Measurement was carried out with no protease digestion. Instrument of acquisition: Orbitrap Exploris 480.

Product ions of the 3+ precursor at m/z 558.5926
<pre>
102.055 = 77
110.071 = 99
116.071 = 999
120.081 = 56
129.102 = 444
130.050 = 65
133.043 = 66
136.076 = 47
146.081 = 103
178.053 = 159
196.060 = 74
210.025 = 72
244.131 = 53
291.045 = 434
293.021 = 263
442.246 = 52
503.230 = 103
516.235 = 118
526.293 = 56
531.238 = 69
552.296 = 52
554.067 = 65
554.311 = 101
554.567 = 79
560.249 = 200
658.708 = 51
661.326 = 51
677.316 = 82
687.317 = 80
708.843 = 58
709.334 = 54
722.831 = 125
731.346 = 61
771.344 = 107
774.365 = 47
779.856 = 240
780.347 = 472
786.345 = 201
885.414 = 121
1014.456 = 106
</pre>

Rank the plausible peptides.
KDC(+57.02)VGPEVEKAC(+57.02)ANP 0.99

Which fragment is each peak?
- y1, 116.071
- b2, 244.131
- b4, 503.230
- b5, 560.249
- b7, 786.345
- b8, 885.414
- b9, 1014.456
- b12++, 687.317
- b13++, 722.831
- b14++, 779.856
- y7-H2O, 771.344
- E immonium, 102.055
- C(cam) immonium, 133.043

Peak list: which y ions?
y1.